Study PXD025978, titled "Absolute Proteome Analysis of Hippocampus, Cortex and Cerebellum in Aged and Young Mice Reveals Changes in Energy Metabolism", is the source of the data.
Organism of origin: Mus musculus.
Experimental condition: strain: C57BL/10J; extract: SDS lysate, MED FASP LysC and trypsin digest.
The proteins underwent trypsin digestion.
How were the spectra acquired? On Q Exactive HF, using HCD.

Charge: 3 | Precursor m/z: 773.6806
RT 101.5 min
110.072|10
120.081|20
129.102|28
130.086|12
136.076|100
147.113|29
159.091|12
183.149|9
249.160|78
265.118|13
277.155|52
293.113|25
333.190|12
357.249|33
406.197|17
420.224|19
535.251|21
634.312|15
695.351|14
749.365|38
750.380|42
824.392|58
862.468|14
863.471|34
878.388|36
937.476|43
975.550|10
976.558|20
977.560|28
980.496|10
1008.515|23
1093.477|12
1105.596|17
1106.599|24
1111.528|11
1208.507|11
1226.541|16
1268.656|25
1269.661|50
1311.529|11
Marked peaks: 147.113 [y1] | 333.190 [y2] | 420.224 [y3] | 535.251 [y4] | 634.312 [y5] | 878.388 [y7] | 1093.477 [y9] | 1208.507 [y10] | 695.351 [b5] | 824.392 [b6] | 937.476 [b7] | 1008.515 [b8] | 1111.528 [b9] | 1226.541 [b10] | 129.102 [y1-H2O] | 130.086 [y1-NH3] | 120.081 [immonium F] | 136.076 [immonium Y] | 159.091 [immonium W]
Candidate sequences: {"DYRFLELACDSQEDVDSWK": "99%"}
Mods: none | Calculated monoisotopic mass: 2318.0161 Da | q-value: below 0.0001 | Protein: Dynamin-3 (Dnm3, Q8BZ98) | Species: Mus musculus | Precursor neutral mass: 2318.020 Da | Residues the ladder does not order: D1-L5, S11-Q12, E13-D14